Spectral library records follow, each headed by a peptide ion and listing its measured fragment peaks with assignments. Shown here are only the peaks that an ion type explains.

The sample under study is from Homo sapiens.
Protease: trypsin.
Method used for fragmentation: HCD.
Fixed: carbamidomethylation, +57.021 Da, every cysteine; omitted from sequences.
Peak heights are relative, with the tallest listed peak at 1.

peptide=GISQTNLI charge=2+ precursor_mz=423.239
101.071 -- 0.05 = imm(Q)
132.102 -- 0.47 = y1
143.118 -- 1.00 = a2
171.112 -- 0.26 = b2
245.185 -- 0.08 = y2
258.144 -- 0.04 = b3
299.134 -- 0.05 = SQT-H2O internal
317.145 -- 0.04 = SQT internal
329.181 -- 0.10 = ISQ internal
368.193 -- 0.04 = b4-H2O
369.177 -- 0.04 = b4-NH3
431.187 -- 0.05 = SQTN internal
583.281 -- 0.07 = b6-H2O
584.270 -- 0.05 = b6-NH3
697.349 -- 0.04 = b7-NH3
Confidence in the match: 0.90

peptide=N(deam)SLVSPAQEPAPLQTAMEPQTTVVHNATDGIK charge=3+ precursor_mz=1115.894
129.102 -- 0.06 = y1-H2O
147.113 -- 0.06 = y1
169.097 -- 0.05 = PA internal
185.092 -- 0.05 = SP internal
187.107 -- 0.09 = VS internal
203.066 -- 0.08 = b2
258.108 -- 0.06 = QE internal
297.155 -- 0.20 = PAQ internal
298.139 -- 0.50 = b3-H2O
300.191 -- 0.05 = y3-NH3
316.150 -- 0.47 = b3
317.217 -- 0.15 = y3
339.205 -- 0.07 = PLQ internal
384.188 -- 0.10 = SPAQ internal
387.223 -- 0.06 = a4
415.218 -- 0.20 = b4
426.197 -- 0.29 = PAQE internal
484.240 -- 0.08 = b5-H2O
502.249 -- 0.16 = b5
594.287 -- 0.11 = PAQEPA internal
604.328 -- 0.05 = y6
718.372 -- 0.10 = y7
740.889 -- 0.31 = y14++
855.430 -- 0.18 = y8
927.440 -- 0.11 = b9
954.497 -- 0.14 = y9
956.972 -- 0.05 = y18++
1053.563 -- 0.06 = y10
1126.070 -- 0.39 = y21++
1154.616 -- 0.08 = y11
1161.594 -- 0.05 = y22++
1201.112 -- 0.07 = y23-H2O++
1210.118 -- 1.00 = y23++
1255.661 -- 0.05 = y12
1265.634 -- 0.11 = y24-H2O++
1274.642 -- 0.15 = y24++
1330.155 -- 0.08 = y25-NH3++
1374.186 -- 0.06 = y26++
1422.711 -- 0.47 = y27++
1457.721 -- 0.06 = b28++
1466.228 -- 0.25 = y28++
1480.774 -- 0.50 = y14
1609.816 -- 0.09 = y15
1740.849 -- 0.06 = y16
1912.946 -- 0.06 = y18
Confidence in the match: 0.98